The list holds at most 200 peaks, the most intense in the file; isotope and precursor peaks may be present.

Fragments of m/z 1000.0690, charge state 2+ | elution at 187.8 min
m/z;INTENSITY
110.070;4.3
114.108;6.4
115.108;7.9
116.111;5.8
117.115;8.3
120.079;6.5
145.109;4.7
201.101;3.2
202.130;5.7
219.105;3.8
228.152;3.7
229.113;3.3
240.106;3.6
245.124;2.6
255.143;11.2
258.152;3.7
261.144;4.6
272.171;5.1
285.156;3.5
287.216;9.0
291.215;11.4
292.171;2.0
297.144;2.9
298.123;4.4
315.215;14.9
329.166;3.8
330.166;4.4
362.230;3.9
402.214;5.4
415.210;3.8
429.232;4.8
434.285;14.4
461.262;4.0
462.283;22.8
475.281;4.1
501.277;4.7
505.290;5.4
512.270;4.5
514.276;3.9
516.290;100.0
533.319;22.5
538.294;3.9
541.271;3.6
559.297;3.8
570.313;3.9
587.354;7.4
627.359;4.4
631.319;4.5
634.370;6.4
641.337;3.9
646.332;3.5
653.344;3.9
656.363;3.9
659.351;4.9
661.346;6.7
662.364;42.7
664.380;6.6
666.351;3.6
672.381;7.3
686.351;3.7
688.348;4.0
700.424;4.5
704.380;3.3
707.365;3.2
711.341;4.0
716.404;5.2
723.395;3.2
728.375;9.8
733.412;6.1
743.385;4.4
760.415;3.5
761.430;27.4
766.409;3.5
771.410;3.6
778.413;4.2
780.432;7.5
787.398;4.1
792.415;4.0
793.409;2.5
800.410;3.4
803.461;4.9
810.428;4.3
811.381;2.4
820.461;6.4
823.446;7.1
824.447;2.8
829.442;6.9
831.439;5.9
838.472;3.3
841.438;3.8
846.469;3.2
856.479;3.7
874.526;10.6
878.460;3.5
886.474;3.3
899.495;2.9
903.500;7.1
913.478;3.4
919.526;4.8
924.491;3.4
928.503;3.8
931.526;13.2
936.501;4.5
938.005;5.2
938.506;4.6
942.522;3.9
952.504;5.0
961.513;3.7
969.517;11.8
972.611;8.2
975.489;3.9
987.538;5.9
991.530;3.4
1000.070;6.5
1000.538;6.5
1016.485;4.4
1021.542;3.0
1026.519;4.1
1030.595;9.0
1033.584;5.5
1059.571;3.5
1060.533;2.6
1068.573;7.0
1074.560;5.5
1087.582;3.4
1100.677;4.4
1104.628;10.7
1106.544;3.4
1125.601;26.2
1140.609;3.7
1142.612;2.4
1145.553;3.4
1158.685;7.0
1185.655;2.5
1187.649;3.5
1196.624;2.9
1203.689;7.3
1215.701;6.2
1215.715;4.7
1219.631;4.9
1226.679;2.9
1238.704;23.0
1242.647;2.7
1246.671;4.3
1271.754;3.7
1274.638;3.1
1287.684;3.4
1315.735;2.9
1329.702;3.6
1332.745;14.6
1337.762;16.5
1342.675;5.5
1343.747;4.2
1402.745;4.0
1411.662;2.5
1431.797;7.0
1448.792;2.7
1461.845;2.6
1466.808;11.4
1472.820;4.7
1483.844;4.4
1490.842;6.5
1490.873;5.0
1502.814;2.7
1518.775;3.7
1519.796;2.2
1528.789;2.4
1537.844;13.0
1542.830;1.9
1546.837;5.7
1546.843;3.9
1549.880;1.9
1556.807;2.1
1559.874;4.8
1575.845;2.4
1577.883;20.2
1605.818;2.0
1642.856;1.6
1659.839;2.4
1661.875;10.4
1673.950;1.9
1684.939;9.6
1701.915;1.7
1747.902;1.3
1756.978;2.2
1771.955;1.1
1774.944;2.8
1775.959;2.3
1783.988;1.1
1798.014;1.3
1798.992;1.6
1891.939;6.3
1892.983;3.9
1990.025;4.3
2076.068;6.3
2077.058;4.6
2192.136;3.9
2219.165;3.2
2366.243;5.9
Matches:
  (itraq4)-GLFAEVLGVQLPDPFPR | 0.99
PTMs: an iTRAQ 4-plex tag on the N-terminus
Elemental formula: C92[13C]3H147N22[15N]O24
Precursor mass error: +8.7 ppm
Explained intensity: 45%
Bond coverage: 14 of 16
Protein match: Aspartate--tRNA(Asp/Asn) ligase (aspS, B5EJL3)
Protein positions: 255-271
Protein's organism: Acidithiobacillus ferrooxidans
Peaks accounted for: 272.171: y2, 516.290: y4, 631.319: y5, 728.375: y6, 969.517: y8, 1068.573: y9, 1125.601: y10, 1238.704: y11, 1337.762: y12, 1466.808: y13, 1537.844: y14, 1684.939: y15, 1798.014: y16, 899.495: y16^2+, 202.130: b1, 315.215: b2, 462.283: b3, 533.319: b4, 662.364: b5, 761.430: b6, 874.526: b7, 931.526: b8, 1030.595: b9, 1158.685: b10, 1271.754: b11, 1483.844: b13, 255.143: y2-NH3, 402.214: y3-NH3, 711.341: y6-NH3, 823.446: y7-H2O, 952.504: y8-NH3, 1448.792: y13-H2O, 760.415: y14-H2O^2+, 287.216: a2, 434.285: a3, 634.370: a5, 991.530: precursor-NH3^2+, 285.156: int(GVQ), 120.079: immonium F, 145.109: intact tag, 114.108: tag reporter, 115.108: tag reporter, 116.111: tag reporter, 117.115: tag reporter, 824.447: y7-H2O iso1

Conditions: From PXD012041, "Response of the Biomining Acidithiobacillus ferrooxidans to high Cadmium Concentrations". Organism(s): Acidithiobacillus ferrooxidans ATCC 53993. The sample: strain: ATCC 53993; material: cells; itraq mix: control (114), adapted to 100 mM CdSO4 (115), 60 min shock in 75 mM CdSO4 (116). Proteins were cut into peptides with trypsin. MS/MS acquired on TripleTOF 5600.